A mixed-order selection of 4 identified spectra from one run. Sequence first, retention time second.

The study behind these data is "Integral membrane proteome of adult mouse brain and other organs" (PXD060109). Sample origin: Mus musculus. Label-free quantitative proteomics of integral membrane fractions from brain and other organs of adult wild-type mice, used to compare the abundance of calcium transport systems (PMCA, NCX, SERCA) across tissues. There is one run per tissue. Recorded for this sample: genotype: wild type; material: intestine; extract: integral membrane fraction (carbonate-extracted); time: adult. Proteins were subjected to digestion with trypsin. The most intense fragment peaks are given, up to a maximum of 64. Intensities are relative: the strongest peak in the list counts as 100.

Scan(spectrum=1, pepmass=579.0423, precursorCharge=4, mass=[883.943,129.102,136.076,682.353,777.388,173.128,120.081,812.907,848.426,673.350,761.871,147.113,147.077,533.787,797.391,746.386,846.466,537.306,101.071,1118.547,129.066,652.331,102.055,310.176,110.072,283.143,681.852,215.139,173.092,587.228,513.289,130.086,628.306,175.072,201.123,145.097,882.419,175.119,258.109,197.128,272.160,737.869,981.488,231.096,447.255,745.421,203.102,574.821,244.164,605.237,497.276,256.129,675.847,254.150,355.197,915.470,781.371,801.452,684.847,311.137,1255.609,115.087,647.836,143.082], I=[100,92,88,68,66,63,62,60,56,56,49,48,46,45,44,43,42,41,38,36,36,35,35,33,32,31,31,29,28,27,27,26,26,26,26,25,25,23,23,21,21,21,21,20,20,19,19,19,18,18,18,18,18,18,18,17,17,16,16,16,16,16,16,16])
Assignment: SSTATVAAAGQIHHVTEN(deam)GGLYK
Confidence: near certain, 99%
Peaks accounted for: 101.071 -> imm Q; 102.055 -> imm E; 110.072 -> imm H; 129.102 -> y1-H2O; 130.086 -> y1-NH3; 136.076 -> imm Y; 147.077 -> a2; 147.113 -> y1; 175.072 -> b2; 254.150 -> internal-ATV-H2O; 258.109 -> b3-H2O; 272.160 -> internal-ATV; 310.176 -> y2; 537.306 -> y5; 628.306 -> y11²⁺; 652.331 -> y6; 675.847 -> y12-H2O²⁺; 684.847 -> y12²⁺; 777.388 -> y14²⁺; 781.371 -> y7; 812.907 -> y15²⁺; 848.426 -> y16²⁺; 882.419 -> y8; 883.943 -> y17²⁺; 981.488 -> y9; 1118.547 -> y10; 1255.609 -> y11
RT: 71.5 min

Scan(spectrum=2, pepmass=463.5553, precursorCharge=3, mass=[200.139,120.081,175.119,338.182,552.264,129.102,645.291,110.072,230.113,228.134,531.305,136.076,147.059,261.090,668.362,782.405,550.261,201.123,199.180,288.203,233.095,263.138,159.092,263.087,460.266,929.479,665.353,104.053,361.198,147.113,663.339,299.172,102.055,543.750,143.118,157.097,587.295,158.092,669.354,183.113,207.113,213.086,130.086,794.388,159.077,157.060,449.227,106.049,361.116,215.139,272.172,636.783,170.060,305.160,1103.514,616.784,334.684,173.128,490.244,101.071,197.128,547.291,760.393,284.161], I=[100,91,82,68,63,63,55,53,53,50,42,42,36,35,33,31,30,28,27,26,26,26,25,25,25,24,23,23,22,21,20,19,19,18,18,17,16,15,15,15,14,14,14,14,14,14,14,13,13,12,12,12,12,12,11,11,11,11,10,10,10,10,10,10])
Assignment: VGEC(pam)FNHAVWR
Confidence: very likely, 90%
Peaks accounted for: 102.055 -> imm E; 110.072 -> imm H; 120.081 -> imm F; 129.102 -> a2; 157.097 -> b2; 158.092 -> y1-NH3; 159.092 -> imm W; 175.119 -> y1; 334.684 -> y5²⁺; 361.116 -> internal-GEC(pam); 361.198 -> y2; 460.266 -> y3; 531.305 -> y4; 543.750 -> y8-NH3²⁺; 552.264 -> y8²⁺; 616.784 -> y9²⁺; 636.783 -> y10-NH3²⁺; 645.291 -> y10²⁺; 668.362 -> y5; 782.405 -> y6; 929.479 -> y7; 1103.514 -> y8
RT: 72.4 min

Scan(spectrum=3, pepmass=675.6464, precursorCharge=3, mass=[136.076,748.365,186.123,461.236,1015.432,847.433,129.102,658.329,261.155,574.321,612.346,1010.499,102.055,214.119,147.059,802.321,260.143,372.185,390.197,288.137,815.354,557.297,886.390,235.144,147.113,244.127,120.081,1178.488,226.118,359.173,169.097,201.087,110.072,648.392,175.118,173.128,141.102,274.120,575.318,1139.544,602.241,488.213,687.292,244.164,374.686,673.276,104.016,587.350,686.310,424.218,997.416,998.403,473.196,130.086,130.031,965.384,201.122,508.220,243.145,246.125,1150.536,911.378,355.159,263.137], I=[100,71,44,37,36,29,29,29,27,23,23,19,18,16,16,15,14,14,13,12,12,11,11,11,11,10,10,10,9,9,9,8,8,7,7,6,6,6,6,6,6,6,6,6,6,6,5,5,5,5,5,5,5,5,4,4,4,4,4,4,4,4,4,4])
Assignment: NVDKNDEAEYVC(pam)IAENK
Confidence: very likely, 90%
Peaks accounted for: 102.055 -> imm E; 129.102 -> y1-H2O; 130.086 -> y1-NH3; 136.076 -> imm Y; 147.113 -> y1; 186.123 -> a2; 201.087 -> internal-EA; 214.119 -> b2; 235.144 -> internal-YV-CO; 243.145 -> y2-H2O; 244.127 -> y2-NH3; 246.125 -> internal-VC(pam)-CO; 260.143 -> internal-C(pam)I-CO; 261.155 -> y2; 263.137 -> internal-YV; 274.120 -> internal-VC(pam); 288.137 -> internal-C(pam)I; 359.173 -> internal-C(pam)IA; 372.185 -> y3-H2O; 374.686 -> y6²⁺; 390.197 -> y3; 424.218 -> y7²⁺; 461.236 -> y4; 473.196 -> internal-DKND; 508.220 -> b9²⁺; 557.297 -> y5-NH3; 574.321 -> y5; 686.310 -> b6; 748.365 -> y6; 815.354 -> b7; 847.433 -> y7; 886.390 -> b8; 997.416 -> b9-H2O; 998.403 -> b9-NH3; 1010.499 -> y8; 1015.432 -> b9; 1139.544 -> y9; 1178.488 -> b10
RT: 72.7 min

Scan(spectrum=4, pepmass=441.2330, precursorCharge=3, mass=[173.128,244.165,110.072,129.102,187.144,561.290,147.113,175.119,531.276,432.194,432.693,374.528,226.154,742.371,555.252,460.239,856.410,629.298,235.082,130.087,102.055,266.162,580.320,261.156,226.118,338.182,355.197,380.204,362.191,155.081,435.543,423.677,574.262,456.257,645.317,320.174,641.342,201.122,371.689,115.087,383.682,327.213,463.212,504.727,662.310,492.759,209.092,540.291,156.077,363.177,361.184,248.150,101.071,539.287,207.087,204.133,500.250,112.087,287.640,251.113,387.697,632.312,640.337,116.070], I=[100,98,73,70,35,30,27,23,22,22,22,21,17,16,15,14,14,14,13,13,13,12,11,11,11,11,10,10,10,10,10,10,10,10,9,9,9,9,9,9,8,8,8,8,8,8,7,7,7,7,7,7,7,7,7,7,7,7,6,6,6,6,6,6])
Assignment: SIHKNPNASEPK
Confidence: near certain, 99%
Peaks accounted for: 102.055 -> imm E; 110.072 -> imm H; 129.102 -> y1-H2O; 130.087 -> y1-NH3; 147.113 -> y1; 173.128 -> a2; 201.122 -> b2; 226.154 -> y2-H2O; 244.165 -> y2; 266.162 -> internal-HK; 320.174 -> b3-H2O; 338.182 -> b3; 355.197 -> y3-H2O; 363.177 -> y7-NH3²⁺; 371.689 -> y7²⁺; 374.528 -> y10³⁺; 380.204 -> internal-HKN; 387.697 -> b7-NH3²⁺; 460.239 -> y4; 492.759 -> y9²⁺; 531.276 -> y5; 561.290 -> y10²⁺; 580.320 -> b5; 645.317 -> y6; 742.371 -> y7; 856.410 -> y8
RT: 14.9 min